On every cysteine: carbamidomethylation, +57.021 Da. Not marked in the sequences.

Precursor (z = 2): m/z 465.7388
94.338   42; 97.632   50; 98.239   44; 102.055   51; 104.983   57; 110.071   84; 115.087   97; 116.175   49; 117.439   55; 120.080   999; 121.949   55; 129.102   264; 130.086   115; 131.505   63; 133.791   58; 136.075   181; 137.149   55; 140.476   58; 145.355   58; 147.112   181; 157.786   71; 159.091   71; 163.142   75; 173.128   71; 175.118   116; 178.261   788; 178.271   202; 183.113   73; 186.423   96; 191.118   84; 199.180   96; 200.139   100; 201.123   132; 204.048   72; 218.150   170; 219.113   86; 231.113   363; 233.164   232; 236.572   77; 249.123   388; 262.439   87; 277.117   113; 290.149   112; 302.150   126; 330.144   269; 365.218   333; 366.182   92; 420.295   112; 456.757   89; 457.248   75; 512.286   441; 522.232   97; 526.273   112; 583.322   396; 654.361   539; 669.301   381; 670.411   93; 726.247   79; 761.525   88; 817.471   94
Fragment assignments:
147.112	y1
218.150	y2
365.218	y3
512.286	y4
583.322	y5
654.361	y6
277.117	b2
129.102	y1-H2O
130.086	y1-NH3
200.139	y2-H2O
201.123	y2-NH3
330.144	b3-H2O
102.055	a1
249.123	a2
191.118	internal-FA-CO
219.113	internal-FA
290.149	internal-FAA
366.182	internal-AFF
120.080	immonium F
Putative peptide: EFAAFFAK, probability 0.99
Modifications: none
Monoisotopic mass: 929.4647 Da
Precursor error: -1.8 ppm
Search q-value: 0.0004
Protein match: Exocyst complex component Sec8 (EXOC4, A0A2I3LWZ2)
Precursor neutral mass: 929.463 Da

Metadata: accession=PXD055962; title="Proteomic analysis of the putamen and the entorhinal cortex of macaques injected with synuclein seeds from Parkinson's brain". The sample: organism: Papio (baboon). Enzyme: trypsin. The measurements used Orbitrap Fusion Lumos as the mass spectrometer and HCD for fragmentation.